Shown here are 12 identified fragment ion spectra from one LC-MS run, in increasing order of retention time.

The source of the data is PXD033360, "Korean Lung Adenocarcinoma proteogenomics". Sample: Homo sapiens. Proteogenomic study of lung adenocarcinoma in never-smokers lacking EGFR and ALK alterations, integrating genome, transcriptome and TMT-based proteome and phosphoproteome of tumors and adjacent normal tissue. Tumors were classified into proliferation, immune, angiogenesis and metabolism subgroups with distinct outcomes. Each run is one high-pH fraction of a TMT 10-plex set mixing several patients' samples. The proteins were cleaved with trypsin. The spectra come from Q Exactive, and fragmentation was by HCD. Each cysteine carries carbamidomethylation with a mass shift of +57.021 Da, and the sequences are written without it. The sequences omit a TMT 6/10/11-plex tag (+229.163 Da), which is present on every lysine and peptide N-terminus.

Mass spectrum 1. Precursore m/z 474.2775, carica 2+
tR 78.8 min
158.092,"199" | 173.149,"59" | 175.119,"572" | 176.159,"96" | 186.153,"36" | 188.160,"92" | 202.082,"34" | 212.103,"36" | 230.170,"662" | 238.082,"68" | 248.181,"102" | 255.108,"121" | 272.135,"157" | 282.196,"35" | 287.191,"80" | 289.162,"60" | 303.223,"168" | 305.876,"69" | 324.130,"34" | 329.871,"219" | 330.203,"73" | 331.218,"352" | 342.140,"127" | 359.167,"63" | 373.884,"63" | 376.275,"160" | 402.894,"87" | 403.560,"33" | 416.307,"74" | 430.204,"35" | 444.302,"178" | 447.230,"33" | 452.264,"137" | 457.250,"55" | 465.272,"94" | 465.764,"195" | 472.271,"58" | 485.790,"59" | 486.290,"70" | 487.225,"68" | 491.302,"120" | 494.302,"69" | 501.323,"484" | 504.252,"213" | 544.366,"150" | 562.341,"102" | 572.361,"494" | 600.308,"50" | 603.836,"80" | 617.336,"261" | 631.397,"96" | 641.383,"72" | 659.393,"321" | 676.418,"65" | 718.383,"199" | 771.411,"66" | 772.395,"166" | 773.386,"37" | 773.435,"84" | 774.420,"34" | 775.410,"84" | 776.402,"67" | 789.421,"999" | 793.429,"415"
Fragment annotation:
- 175.119: y1
- 289.162: y2
- 447.230: y4
- 504.252: y5
- 617.336: y6
- 331.218: b1
- 444.302: b2
- 501.323: b3
- 572.361: b4
- 659.393: b5
- 773.435: b6
- 158.092: y1-NH3
- 272.135: y2-NH3
- 359.167: y3-NH3
- 430.204: y4-NH3
- 487.225: y5-NH3
- 600.308: y6-NH3
- 641.383: b5-H2O
- 303.223: a1
- 416.307: a2
- 544.366: a4
- 631.397: a5
- 465.272: precursor-H2O 2+
- 465.764: precursor-NH3 2+
- 202.082: internal SN
- 230.170: tag ion
Interpretation: TLGASNR - very high, 99%
Precursor error: +0.6 ppm
Explained intensity: 54%
Taxon: Homo sapiens
Precursor neutral mass: 946.540 Da

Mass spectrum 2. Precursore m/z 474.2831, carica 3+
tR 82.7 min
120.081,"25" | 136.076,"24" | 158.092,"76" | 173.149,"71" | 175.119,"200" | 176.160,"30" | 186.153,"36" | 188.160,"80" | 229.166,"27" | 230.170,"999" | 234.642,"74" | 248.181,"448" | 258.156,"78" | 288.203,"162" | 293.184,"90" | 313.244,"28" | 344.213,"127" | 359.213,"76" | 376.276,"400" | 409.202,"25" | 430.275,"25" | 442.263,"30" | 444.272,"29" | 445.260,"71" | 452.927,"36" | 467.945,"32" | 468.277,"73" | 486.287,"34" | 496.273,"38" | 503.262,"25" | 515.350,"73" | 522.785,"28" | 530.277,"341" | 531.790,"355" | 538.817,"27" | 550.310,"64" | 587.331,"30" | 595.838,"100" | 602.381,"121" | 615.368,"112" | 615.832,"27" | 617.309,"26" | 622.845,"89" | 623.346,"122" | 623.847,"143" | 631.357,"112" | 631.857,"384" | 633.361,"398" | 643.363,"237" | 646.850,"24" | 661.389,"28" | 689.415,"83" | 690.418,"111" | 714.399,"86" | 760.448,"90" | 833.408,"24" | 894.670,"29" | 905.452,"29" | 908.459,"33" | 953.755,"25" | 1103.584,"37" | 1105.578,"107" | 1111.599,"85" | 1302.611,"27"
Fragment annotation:
- 376.276: y1
- 538.817: y8 2+
- 344.213: b1
- 530.277: b3
- 643.363: b4
- 714.399: b5
- 522.785: b8 2+
- 515.350: y2-NH3
- 602.381: y3-NH3
- 689.415: y4-NH3
- 760.448: y5-NH3
- 445.260: a2
- 615.368: a4
- 467.945: precursor-H2O 3+
- 468.277: precursor-NH3 3+
- 230.170: tag ion
- 690.418: y4-NH3 isotope
Interpretation: NEGLASSRK picked at isotope +1 - very high, 98%
Explained intensity: 43%
Taxon: Homo sapiens
Precursor neutral mass: 1419.827 Da (M+1 peak)

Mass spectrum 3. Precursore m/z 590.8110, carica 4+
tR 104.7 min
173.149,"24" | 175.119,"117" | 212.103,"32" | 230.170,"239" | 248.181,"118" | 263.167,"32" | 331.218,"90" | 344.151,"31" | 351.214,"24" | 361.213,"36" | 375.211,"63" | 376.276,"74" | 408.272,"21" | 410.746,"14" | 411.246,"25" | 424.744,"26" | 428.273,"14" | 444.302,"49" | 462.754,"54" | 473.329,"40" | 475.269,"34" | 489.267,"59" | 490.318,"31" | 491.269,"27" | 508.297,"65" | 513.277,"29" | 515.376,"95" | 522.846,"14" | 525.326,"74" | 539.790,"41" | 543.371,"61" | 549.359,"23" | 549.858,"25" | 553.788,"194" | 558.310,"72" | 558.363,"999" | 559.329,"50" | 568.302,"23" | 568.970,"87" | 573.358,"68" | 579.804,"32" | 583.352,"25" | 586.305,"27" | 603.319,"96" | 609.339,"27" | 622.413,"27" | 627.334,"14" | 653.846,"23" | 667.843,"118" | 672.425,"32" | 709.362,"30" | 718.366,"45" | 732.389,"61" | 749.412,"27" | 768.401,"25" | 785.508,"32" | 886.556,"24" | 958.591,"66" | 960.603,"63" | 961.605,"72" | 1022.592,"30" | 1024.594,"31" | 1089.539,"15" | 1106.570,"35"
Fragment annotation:
- 175.119: y1
- 331.218: y2
- 428.273: y3
- 525.326: y4
- 263.167: y4 2+
- 462.754: y8 2+
- 513.277: y9 2+
- 627.334: y11 2+
- 749.412: b4
- 375.211: b4 2+
- 424.744: b5 2+
- 489.267: b6 2+
- 1106.570: b7
- 553.788: b7 2+
- 603.319: b8 2+
- 667.843: b9 2+
- 718.366: b10 2+
- 411.246: y3-NH3
- 508.297: y4-NH3
- 732.389: b4-NH3
- 1089.539: b7-NH3
- 709.362: b10-H2O 2+
- 586.305: precursor-NH3 4+
- 351.214: internal PPR
- 230.170: tag ion
Interpretation: RSFEVEEVETPNSTPPRR picked at isotope +1 - very high, 99%
Explained intensity: 38%
Taxon: Homo sapiens
Precursor neutral mass: 2359.215 Da (M+1 peak)

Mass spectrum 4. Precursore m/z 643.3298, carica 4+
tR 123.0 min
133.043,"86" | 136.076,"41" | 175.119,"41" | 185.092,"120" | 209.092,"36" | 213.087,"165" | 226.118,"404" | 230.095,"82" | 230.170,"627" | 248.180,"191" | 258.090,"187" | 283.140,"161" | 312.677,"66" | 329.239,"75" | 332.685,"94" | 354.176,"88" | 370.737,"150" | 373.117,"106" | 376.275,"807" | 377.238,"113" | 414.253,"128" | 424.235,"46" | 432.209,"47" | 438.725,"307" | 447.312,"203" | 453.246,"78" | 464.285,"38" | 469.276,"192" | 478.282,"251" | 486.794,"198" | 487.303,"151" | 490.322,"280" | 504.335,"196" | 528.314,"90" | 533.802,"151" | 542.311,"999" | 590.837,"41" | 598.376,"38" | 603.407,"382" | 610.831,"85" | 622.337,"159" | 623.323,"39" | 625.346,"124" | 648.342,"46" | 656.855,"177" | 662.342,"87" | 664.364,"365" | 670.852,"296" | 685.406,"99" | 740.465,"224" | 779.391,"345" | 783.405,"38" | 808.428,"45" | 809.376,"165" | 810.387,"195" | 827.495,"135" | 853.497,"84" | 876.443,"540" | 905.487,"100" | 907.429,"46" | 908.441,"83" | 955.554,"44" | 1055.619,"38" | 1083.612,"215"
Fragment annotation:
- 376.275: y1
- 504.335: y2
- 664.364: y3
- 332.685: y3 2+
- 779.391: y4
- 876.443: y5
- 438.725: y5 2+
- 377.238: b1
- 490.322: b2
- 603.407: b3
- 740.465: b4
- 370.737: b4 2+
- 827.495: b5
- 414.253: b5 2+
- 955.554: b6
- 478.282: b6 2+
- 1083.612: b7
- 542.311: b7 2+
- 590.837: b8 2+
- 670.852: b9 2+
- 783.405: b11 2+
- 487.303: y2-NH3
- 469.276: b6-H2O 2+
- 533.802: b7-NH3 2+
- 662.342: b9-NH3 2+
- 1055.619: a7
- 185.092: internal PD-CO
- 213.087: internal PD
- 226.118: internal QP
- 230.095: internal PC-CO
- 258.090: internal PC
- 283.140: internal PQG
- 354.176: internal QQP
- 373.117: internal PDC
- 133.043: C(cam) immonium
- 230.170: tag ion
Interpretation: FLIHSQQPCPQGAPDCQK picked at isotope +1 - high, 95%
Explained intensity: 77%
Taxon: Homo sapiens
Precursor neutral mass: 2569.290 Da (M+1 peak)

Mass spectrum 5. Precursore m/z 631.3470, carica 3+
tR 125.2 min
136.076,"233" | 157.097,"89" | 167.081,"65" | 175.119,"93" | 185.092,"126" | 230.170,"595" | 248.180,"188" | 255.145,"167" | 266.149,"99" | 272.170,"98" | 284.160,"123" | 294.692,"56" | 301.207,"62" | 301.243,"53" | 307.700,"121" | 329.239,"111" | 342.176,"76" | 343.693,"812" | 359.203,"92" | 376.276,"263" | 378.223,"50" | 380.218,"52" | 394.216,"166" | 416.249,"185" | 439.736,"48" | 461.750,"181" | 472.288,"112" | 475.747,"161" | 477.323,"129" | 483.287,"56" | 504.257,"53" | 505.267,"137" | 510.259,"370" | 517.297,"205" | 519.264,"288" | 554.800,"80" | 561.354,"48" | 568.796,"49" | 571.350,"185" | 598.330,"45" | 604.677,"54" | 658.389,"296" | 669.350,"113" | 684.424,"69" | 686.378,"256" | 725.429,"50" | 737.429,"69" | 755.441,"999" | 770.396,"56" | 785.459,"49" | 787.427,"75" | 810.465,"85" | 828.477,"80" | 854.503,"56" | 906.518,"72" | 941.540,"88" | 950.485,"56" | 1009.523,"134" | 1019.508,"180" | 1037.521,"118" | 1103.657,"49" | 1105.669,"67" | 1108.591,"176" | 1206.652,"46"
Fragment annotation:
- 175.119: y1
- 272.170: y2
- 359.203: y3
- 472.288: y4
- 658.389: y6
- 755.441: y7
- 378.223: y7 2+
- 854.503: y8
- 941.540: y9
- 571.350: b4
- 686.378: b5
- 343.693: b5 2+
- 787.427: b6
- 394.216: b6 2+
- 950.485: b7
- 475.747: b7 2+
- 1037.521: b8
- 519.264: b8 2+
- 568.796: b9 2+
- 255.145: y2-NH3
- 342.176: y3-NH3
- 737.429: y7-H2O
- 483.287: b3-NH3
- 669.350: b5-NH3
- 770.396: b6-NH3
- 1019.508: b8-H2O
- 510.259: b8-H2O 2+
- 1009.523: a8
- 157.097: internal PS-CO
- 167.081: internal PS-H2O
- 185.092: internal PS
- 266.149: internal SVP-H2O
- 284.160: internal SVP
- 136.076: Y immonium
- 230.170: tag ion
Interpretation: RGGADTYSVPSVLSPR picked at isotope +1 - very high, 99%
Explained intensity: 70%
Taxon: Homo sapiens
Precursor neutral mass: 1891.019 Da (M+1 peak)

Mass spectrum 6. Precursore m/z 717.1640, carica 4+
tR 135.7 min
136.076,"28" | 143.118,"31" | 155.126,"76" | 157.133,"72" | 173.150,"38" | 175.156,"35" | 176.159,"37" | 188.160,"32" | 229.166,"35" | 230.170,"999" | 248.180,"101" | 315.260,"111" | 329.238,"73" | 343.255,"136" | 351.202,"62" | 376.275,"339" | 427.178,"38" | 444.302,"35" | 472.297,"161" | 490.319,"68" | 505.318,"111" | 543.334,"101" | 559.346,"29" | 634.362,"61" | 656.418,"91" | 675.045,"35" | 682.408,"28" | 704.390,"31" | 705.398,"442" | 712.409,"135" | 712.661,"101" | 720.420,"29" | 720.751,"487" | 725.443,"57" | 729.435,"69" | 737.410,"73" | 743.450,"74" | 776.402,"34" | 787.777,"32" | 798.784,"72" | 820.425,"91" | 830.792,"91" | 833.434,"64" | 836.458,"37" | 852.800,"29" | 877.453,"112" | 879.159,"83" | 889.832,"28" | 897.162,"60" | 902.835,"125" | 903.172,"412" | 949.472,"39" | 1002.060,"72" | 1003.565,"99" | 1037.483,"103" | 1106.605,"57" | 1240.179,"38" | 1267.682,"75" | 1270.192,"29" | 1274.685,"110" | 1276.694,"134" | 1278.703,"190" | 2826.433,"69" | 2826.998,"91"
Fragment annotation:
- 376.275: y1
- 505.318: y2
- 634.362: y3
- 705.398: y4
- 820.425: y5
- 949.472: y6
- 704.390: y8 2+
- 833.434: y10 2+
- 675.045: y11 3+
- 343.255: b1
- 472.297: b2
- 543.334: b3
- 656.418: b4
- 743.450: b5
- 729.435: b9 2+
- 682.408: b12 3+
- 720.751: b13 3+
- 725.443: b5-H2O
- 315.260: a1
- 444.302: a2
- 712.409: precursor-H2O 4+
- 712.661: precursor-NH3 4+
- 230.170: tag ion
Interpretation: LEALSVKEETKEDAEEK picked at isotope +1 - very high, 99%
Explained intensity: 56%
Taxon: Homo sapiens
Precursor neutral mass: 2864.627 Da (M+1 peak)

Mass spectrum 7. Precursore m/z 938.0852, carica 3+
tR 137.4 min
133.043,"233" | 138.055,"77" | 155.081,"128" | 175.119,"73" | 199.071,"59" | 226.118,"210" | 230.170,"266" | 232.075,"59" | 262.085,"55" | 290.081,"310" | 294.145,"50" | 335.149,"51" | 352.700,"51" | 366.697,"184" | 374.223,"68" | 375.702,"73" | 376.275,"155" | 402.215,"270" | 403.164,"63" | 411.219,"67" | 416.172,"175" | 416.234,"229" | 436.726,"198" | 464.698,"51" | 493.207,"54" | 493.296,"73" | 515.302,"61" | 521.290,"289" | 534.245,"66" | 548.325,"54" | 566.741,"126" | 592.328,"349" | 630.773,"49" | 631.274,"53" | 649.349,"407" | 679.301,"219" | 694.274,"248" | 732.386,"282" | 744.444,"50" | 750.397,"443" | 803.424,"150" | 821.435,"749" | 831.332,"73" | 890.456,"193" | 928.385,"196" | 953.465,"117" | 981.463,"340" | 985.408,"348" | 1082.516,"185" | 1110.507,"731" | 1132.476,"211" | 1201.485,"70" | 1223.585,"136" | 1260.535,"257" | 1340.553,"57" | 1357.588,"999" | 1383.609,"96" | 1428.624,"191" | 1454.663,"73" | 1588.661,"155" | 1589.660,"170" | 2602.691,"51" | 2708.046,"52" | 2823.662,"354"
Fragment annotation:
- 175.119: y1
- 335.149: y2
- 534.245: y4
- 694.274: y5
- 831.332: y6
- 416.172: y6 2+
- 928.385: y7
- 464.698: y7 2+
- 985.408: y8
- 493.207: y8 2+
- 1132.476: y9
- 566.741: y9 2+
- 1260.535: y11
- 630.773: y11 2+
- 1357.588: y12
- 679.301: y12 2+
- 1428.624: y13
- 1588.661: y14
- 374.223: b2
- 521.290: b3
- 592.328: b4
- 649.349: b5
- 750.397: b6
- 821.435: b7
- 981.463: b8
- 1110.507: b9
- 1223.585: b10
- 1383.609: b11
- 1454.663: b12
- 1340.553: y12-NH3
- 732.386: b6-H2O
- 803.424: b7-H2O
- 493.296: a3
- 953.465: a8
- 1082.516: a9
- 155.081: internal PG
- 226.118: internal APG
- 232.075: internal AC
- 262.085: internal CE-CO
- 290.081: internal CE
- 403.164: internal CEL
- 133.043: C(cam) immonium
- 230.170: tag ion
- 631.274: y11 2+ isotope
- 1589.660: y14 isotope
Interpretation: SGFAGTACELCAPGAFGPHCQACR picked at isotope +1 - very high, 99%
Explained intensity: 81%
Taxon: Homo sapiens
Precursor neutral mass: 2811.234 Da (M+1 peak)

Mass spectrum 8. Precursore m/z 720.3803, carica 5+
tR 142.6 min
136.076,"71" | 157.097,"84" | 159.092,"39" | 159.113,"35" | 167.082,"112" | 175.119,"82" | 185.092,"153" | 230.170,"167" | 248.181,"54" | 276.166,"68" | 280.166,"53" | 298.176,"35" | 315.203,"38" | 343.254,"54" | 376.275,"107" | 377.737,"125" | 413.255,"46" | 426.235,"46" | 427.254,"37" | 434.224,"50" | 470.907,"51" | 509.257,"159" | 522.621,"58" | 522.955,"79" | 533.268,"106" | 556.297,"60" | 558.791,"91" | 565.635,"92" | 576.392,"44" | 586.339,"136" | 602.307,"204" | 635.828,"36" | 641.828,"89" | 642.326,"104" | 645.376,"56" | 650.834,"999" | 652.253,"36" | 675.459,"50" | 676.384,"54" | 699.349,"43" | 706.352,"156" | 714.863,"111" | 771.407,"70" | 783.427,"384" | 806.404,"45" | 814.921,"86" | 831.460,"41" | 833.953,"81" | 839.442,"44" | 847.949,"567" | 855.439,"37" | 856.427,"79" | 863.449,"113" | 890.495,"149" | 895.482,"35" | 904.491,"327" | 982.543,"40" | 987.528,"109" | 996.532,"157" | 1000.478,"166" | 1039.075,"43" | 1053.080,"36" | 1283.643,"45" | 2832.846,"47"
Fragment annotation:
- 175.119: y1
- 533.268: y5
- 509.257: y10 2+
- 558.791: y11 2+
- 602.307: y12 2+
- 650.834: y13 2+
- 434.224: y13 3+
- 714.863: y14 2+
- 771.407: y15 2+
- 814.921: y16 2+
- 863.449: y17 2+
- 343.254: b1
- 586.339: b3
- 855.439: y8-H2O
- 856.427: y8-NH3
- 1000.478: y10-NH3
- 641.828: y13-H2O 2+
- 642.326: y13-NH3 2+
- 706.352: y14-NH3 2+
- 806.404: y16-NH3 2+
- 157.097: internal VG
- 167.082: internal PS-H2O
- 185.092: internal PS
- 280.166: internal LPS-H2O
- 298.176: internal LPS
- 426.235: internal PSLQ
- 230.170: tag ion
Interpretation: LQDM[Oxidation]LANLRDVDELPSLQPSVGSPSRPSSSR picked at isotope +1 - high, 85%
Explained intensity: 51%
Taxon: Homo sapiens
Precursor neutral mass: 3596.865 Da (M+1 peak)

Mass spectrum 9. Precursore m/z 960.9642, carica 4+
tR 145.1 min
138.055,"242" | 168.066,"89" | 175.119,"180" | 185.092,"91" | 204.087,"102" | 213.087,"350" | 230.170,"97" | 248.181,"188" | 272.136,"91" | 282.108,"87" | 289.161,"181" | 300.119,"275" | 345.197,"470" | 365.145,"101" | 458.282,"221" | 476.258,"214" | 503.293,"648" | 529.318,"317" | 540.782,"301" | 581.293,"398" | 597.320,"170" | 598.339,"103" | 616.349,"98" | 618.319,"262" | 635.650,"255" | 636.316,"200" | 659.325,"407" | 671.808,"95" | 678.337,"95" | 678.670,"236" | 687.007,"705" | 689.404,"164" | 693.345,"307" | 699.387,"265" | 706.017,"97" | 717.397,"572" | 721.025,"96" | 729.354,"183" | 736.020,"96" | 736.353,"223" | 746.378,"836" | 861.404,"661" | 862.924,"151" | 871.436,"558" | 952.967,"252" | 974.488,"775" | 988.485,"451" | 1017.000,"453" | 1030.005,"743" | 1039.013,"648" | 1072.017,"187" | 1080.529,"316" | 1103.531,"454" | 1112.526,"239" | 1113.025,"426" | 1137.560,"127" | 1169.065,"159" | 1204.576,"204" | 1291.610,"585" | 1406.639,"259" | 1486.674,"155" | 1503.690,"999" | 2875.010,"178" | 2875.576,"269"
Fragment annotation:
- 175.119: y1
- 289.161: y2
- 503.293: y4
- 618.319: y5
- 746.378: y6
- 861.404: y7
- 974.488: y8
- 1103.531: y9
- 1204.576: y10
- 1291.610: y11
- 1406.639: y12
- 1503.690: y13
- 345.197: b1
- 458.282: b2
- 529.318: b3
- 616.349: b4
- 717.397: b5
- 476.258: b7 2+
- 540.782: b8 2+
- 597.320: b9 2+
- 871.436: b13 2+
- 581.293: b13 3+
- 952.967: b14 2+
- 635.650: b14 3+
- 988.485: b15 2+
- 659.325: b15 3+
- 1039.013: b16 2+
- 1112.526: b17 2+
- 1169.065: b18 2+
- 272.136: y2-NH3
- 729.354: y6-NH3
- 1486.674: y13-NH3
- 598.339: b4-H2O
- 699.387: b5-H2O
- 862.924: b13-NH3 2+
- 1030.005: b16-H2O 2+
- 689.404: a5
- 185.092: internal PD-CO
- 213.087: internal PD
- 282.108: internal PDS-H2O
- 300.119: internal PDS
- 230.170: tag ion
- 1113.025: b17 2+ isotope
Interpretation: DIASTPHELYRNDYATM[Oxidation]LPDSTEIDQDTINR picked at isotope +1 - very high, 99%
Explained intensity: 77%
Taxon: Homo sapiens
Precursor neutral mass: 3839.828 Da (M+1 peak)

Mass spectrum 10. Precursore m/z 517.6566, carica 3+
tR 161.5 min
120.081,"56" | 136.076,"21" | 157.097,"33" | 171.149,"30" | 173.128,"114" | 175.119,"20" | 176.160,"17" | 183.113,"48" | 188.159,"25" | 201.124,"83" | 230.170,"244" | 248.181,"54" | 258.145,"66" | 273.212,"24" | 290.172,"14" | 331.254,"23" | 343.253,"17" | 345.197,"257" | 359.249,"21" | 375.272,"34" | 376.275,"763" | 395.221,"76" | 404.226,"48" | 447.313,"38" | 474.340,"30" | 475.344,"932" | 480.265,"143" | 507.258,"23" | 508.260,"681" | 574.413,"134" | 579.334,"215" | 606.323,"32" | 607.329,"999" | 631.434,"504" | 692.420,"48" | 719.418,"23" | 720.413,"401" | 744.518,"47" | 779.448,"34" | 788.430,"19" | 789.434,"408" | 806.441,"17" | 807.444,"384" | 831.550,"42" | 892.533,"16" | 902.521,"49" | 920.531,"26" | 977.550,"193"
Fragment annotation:
- 376.275: y1
- 475.344: y2
- 574.413: y3
- 631.434: y4
- 744.518: y5
- 831.550: y6
- 345.197: b1
- 508.260: b2
- 607.329: b3
- 720.413: b4
- 807.444: b5
- 920.531: b6
- 977.550: b7
- 359.249: y1-NH3
- 789.434: b5-H2O
- 902.521: b6-H2O
- 480.265: a2
- 579.334: a3
- 692.420: a4
- 779.448: a5
- 892.533: a6
- 157.097: internal GV
- 173.128: internal IS-CO
- 183.113: internal IS-H2O
- 201.124: internal IS
- 258.145: internal SLG
- 136.076: Y immonium
- 230.170: tag ion
Interpretation: DYVISLGVVK - very high, 99%
Precursor error: -0.4 ppm
Explained intensity: 92%
Precursor neutral mass: 1549.948 Da

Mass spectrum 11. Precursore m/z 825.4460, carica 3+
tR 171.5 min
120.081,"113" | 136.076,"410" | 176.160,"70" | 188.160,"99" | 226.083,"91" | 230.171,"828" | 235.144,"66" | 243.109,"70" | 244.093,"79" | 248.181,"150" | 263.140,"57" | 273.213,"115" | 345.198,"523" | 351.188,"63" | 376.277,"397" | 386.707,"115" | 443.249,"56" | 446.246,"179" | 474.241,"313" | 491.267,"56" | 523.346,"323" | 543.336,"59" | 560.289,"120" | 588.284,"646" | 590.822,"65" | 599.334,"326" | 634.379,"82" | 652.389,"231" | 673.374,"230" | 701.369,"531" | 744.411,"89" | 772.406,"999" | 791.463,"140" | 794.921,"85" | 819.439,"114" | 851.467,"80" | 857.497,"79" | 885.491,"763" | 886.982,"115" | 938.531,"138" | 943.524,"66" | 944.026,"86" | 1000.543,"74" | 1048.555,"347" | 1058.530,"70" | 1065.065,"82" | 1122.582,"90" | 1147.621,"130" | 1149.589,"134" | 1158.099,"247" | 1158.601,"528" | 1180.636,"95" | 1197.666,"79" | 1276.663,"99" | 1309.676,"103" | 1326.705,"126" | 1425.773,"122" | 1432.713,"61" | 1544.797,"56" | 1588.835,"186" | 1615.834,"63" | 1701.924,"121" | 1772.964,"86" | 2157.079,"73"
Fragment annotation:
- 376.277: y1
- 523.346: y2
- 652.389: y3
- 1197.666: y7
- 599.334: y7 2+
- 1326.705: y8
- 1425.773: y9
- 1588.835: y10
- 794.921: y10 2+
- 1701.924: y11
- 851.467: y11 2+
- 1772.964: y12
- 886.982: y12 2+
- 943.524: y13 2+
- 1000.543: y14 2+
- 1065.065: y15 2+
- 345.198: b1
- 474.241: b2
- 588.284: b3
- 701.369: b4
- 772.406: b5
- 885.491: b6
- 1048.555: b7
- 1147.621: b8
- 1276.663: b9
- 634.379: y3-H2O
- 791.463: y4-NH3
- 938.531: y5-NH3
- 1180.636: y7-NH3
- 590.822: y7-NH3 2+
- 1309.676: y8-NH3
- 446.246: a2
- 560.289: a3
- 673.374: a4
- 744.411: a5
- 857.497: a6
- 819.439: precursor-NH3 3+
- 226.083: internal EN-H2O
- 235.144: internal YV-CO
- 243.109: internal NQ
- 244.093: internal EN
- 263.140: internal YV
- 120.081: F immonium
- 136.076: Y immonium
- 230.171: tag ion
- 944.026: y13 2+ isotope
Interpretation: DENLALYVENQFREFK picked at isotope +1 - very high, 99%
Explained intensity: 83%
Taxon: Homo sapiens
Precursor neutral mass: 2473.316 Da (M+1 peak)

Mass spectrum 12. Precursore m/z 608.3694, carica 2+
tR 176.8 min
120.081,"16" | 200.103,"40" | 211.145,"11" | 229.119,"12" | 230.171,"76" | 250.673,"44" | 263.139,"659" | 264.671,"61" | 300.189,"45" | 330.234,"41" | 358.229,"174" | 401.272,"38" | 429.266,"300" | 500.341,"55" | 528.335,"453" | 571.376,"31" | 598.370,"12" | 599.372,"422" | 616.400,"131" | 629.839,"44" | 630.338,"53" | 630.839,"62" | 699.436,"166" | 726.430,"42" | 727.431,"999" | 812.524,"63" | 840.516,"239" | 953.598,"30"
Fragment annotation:
- 263.139: y2
- 358.229: b1
- 429.266: b2
- 528.335: b3
- 599.372: b4
- 727.431: b5
- 840.516: b6
- 953.598: b7
- 330.234: a1
- 401.272: a2
- 500.341: a3
- 571.376: a4
- 699.436: a5
- 812.524: a6
- 200.103: internal AQ
- 211.145: internal LP
- 120.081: F immonium
- 230.171: tag ion
Interpretation: QAVAQILPF - very high, 99%
Precursor error: +1.4 ppm
Explained intensity: 88%
Taxon: Homo sapiens
Precursor neutral mass: 1214.724 Da